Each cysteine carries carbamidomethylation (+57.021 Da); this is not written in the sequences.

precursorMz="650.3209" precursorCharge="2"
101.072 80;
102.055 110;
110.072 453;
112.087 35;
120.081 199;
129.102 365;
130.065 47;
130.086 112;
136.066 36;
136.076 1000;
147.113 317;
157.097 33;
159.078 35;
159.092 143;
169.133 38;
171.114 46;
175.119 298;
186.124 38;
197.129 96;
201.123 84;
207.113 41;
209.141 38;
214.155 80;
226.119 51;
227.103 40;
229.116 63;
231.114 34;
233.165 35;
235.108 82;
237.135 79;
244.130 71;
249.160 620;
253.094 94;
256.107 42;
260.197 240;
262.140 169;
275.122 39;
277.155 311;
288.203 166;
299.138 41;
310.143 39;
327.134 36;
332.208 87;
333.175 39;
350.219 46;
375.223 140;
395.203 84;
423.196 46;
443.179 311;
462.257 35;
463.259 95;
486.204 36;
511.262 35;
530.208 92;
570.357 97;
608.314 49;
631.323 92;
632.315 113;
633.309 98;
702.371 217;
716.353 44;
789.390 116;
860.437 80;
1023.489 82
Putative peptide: IYYASPTEDIK
Assignment confidence: 0.90
PTMs: none; Chemical formula: C60H90N12O20; Calculated mass: 1298.6394 Da; Backbone bonds with an ion: 7 of 10; Protein: Nitrate reductase [NADPH] (nit-3, P08619)
Peak identities:
136.076,imm Y
249.160,a2
129.102,y1-H2O
147.113,y1
277.155,b2
443.179,int(PTED)
260.197,y2
702.371,y6
375.223,y3
789.390,y7
130.086,y1-NH3
102.055,imm E
395.203,y7++
235.108,int(YA)
1023.489,y9
860.437,y8
299.138,int(YY-CO)
207.113,int(YA-CO)
327.134,int(YY)
159.078,int(AS)
511.262,b4

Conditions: Material from Neurospora crassa was analysed. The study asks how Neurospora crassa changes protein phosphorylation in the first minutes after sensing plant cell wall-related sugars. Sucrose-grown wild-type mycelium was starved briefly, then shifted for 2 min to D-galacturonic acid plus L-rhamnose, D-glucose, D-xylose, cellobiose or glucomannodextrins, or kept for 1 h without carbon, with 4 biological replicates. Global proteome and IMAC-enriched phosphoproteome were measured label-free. Recorded for this sample: strain: FGSC 2489; genotype: wild type; medium: Vogel's salts, pre-grown on 2% sucrose; treatment: D-galacturonic acid + L-rhamnose; dose: 1 mM each; time: 2 minute. Digestion of the proteins employed trypsin. Data acquired on Q Exactive.